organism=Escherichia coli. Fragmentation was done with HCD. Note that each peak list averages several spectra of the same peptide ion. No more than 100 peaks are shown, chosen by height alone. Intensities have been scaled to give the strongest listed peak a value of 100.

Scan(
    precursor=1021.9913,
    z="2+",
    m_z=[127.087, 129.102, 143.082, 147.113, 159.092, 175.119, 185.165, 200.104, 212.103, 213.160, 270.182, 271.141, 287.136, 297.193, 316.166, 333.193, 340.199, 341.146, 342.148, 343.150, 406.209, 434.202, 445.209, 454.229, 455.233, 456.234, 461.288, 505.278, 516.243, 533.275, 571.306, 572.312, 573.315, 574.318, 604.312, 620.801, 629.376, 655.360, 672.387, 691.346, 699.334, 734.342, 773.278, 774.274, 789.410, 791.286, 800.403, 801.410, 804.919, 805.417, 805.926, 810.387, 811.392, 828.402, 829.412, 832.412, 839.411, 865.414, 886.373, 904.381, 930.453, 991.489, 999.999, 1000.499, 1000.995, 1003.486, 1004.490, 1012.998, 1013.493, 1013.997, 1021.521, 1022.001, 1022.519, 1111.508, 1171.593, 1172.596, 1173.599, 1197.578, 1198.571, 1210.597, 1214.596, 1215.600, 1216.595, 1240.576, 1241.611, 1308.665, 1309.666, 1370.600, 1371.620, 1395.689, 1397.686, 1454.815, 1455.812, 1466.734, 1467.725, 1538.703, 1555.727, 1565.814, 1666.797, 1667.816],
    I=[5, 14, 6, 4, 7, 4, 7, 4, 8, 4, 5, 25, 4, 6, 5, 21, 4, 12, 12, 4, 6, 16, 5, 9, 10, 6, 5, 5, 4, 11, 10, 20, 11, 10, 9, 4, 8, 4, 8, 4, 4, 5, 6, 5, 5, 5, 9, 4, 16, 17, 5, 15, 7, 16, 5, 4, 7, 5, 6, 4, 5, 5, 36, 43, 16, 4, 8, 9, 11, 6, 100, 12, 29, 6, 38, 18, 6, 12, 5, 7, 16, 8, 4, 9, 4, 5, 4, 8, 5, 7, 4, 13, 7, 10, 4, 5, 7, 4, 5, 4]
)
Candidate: AAQYVASHPGEVC(+57.02)PAK(+43.99)WK (confidence 99%)
Modified residues: carbamidomethylation on C13 and carboxylation on K16; Formula: C91H135N25O27S; Calculated monoisotopic mass: 2041.9680 Da; From protein: Alkyl hydroperoxide reductase C (ahpC, P0AE08); Residues: 154-171
Labelled peaks: 129.102 is y1-H2O+, 143.082 is b2+, 147.113 is y1+, 159.092 is imm. W, 271.141 is b3+, 316.166 is y2-NH3+, 333.193 is y2+, 406.209 is a4+, 434.202 is b4+, 454.229 is b9-H2O++, 505.278 is y3+, 516.243 is b5-NH3+, 533.275 is b5+, 604.312 is b6+, 691.346 is b7+, 734.342 is b14++, 800.403 is a8+, 801.410 is a8+ 13C, 810.387 is b8-H2O+, 811.392 is b8-H2O+ 13C, 828.402 is b8+, 829.412 is b8+ 13C, 1012.998 is prec-H2O++, 1013.493 is prec-H2O++ 13C, 1013.997 is prec-H2O++ 13C2, 1022.001 is prec++, 1022.519 is prec++ 13C, 1111.508 is b11+, 1197.578 is y10-H2O+, 1198.571 is y10-H2O+ 13C, 1210.597 is b12+, 1370.600 is b13+, 1371.620 is b13+ 13C, 1538.703 is b15+